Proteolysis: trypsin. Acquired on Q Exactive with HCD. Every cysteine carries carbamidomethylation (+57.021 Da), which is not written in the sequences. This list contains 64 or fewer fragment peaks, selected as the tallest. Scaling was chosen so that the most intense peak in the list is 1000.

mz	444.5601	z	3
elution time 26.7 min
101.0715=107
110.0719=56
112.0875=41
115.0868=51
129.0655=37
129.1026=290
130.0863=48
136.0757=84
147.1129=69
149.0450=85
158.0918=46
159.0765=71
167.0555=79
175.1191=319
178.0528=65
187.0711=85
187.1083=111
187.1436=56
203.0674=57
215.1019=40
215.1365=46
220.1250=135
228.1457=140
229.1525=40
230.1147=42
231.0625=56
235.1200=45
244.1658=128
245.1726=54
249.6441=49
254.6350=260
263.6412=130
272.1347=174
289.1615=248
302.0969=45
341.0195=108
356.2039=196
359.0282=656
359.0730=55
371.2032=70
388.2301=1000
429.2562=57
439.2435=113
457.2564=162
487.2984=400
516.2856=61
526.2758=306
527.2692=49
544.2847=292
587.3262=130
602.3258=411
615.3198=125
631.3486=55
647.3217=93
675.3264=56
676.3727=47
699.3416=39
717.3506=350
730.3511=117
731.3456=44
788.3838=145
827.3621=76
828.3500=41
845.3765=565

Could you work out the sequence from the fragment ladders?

Taking the precursor at m/z 444.5601 with its charge of 3+, we get a neutral mass of 1330.658 Da.

y ladder (C-terminus first), start = water + proton (19.018):
y1 175.1191: +156.1013 = R
y2 289.1615: +114.0424 = N
y3 388.2301: +99.0686 = V
y4 487.2984: +99.0683 = V
y5 602.3258: +115.0274 = D
y6 717.3506: +115.0248 = D
y7 788.3838: +71.0332 = A
From the last y ion to the intact peptide (MH+): 543.28 = unidentified residues

From a start of one proton (1.007), the b ions read from the N-terminal end:
b2 228.1457: +227.1384 = perhaps A + R, or L/I + N, or Q + V (order unknown)
b3 356.2039: +128.0582 = Q
b4 457.2564: +101.0525 = T
b5 544.2847: +87.0283 = S
b6 615.3198: +71.0351 = A
b7 730.3511: +115.0313 = D
b8 845.3765: +115.0254 = D

Reading, N- to C-terminus: [227.1384]QTSADDVVNR (unresolved stretches are given as masses).

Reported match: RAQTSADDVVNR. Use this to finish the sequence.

227.1384: RA, 227.138 by calculation
The peptide's calculated mass is 1330.659 Da.

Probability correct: 0.99
Ions assigned:
| m/z | ion |
|---|---|
| 388.2301 | y3 |
| 845.3765 | b8 |
| 602.3258 | y5 |
| 487.2984 | y4 |
| 717.3506 | y6 |
| 175.1191 | y1 |
| 526.2758 | b5-18 |
| 544.2847 | b5 |
| 289.1615 | y2 |
| 356.2039 | b3 |
| 272.1347 | y2-17 |
| 457.2564 | b4 |
| 788.3838 | y7 |
| 228.1457 | b2 |
| 220.1250 | b4-18(2+) |
| 263.6412 | b5-18(2+) |
| 587.3262 | a6 |
| 615.3198 | b6 |
| 730.3511 | b7 |
| 439.2435 | b4-18 |
| 187.1083 | internal DV-28 |
| 101.0715 | Imm-Q |
| 187.0711 | internal AD |
| 827.3621 | b8-18 |
| 159.0765 | internal SA |
| 371.2032 | y3-17 |
| 516.2856 | a5 |
| 203.0674 | internal DD-28 |
| 429.2562 | a4 |
| 231.0625 | internal DD |
| 158.0918 | y1-17 |
| 302.0969 | internal ADD |
| 230.1147 | internal QT |
| 112.0875 | Imm-R-17 |
| 828.3500 | b8-17 |
| 215.1019 | internal DV |
| 699.3416 | y6-18 |